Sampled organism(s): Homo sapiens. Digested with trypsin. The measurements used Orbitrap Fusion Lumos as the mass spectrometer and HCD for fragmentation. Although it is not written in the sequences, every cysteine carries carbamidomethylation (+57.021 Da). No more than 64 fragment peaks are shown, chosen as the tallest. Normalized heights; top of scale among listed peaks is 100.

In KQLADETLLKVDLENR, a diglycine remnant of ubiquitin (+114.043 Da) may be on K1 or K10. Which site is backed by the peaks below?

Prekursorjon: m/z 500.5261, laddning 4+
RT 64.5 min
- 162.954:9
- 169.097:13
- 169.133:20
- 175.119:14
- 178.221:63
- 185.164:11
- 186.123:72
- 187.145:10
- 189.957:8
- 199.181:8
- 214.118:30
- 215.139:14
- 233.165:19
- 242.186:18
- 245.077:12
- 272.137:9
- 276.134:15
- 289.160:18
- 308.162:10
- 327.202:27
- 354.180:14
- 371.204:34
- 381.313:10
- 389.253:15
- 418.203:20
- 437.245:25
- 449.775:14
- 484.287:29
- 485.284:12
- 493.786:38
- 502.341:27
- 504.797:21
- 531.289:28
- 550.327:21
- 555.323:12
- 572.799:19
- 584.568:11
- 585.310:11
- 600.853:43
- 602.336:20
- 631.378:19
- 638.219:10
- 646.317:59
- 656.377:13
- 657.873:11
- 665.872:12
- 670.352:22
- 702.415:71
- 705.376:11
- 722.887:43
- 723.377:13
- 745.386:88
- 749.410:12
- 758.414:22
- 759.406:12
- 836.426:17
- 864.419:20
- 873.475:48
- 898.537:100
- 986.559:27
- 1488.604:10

With the modification on K1 there is a fit to y10^2 at 600.853, y12^2 at 722.887 and y7 at 873.475; with it on K10 there is not. Answer: K1 (K[GG]QLADETLLKVDLENR).

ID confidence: firm
Fragment ions: y1 (175.119) | y2 (289.160) | y3 (418.203) | y4 (531.289) | y5 (646.317) | y6 (745.386) | y7 (873.475) | y7^2 (437.245) | y8 (986.559) | y8^2 (493.786) | y9^2 (550.327) | y10^2 (600.853) | y12^2 (722.887) | y13^2 (758.414) | b2 (371.204) | b3 (484.287) | b4 (555.323) | b5 (670.352) | y2-NH3 (272.137) | y11-H2O^2 (656.377) | y13-H2O^2 (749.410) | b2-NH3 (354.180) | TL-CO internal (187.145) | TL internal (215.139) | LK internal (242.186) | DE internal (245.077)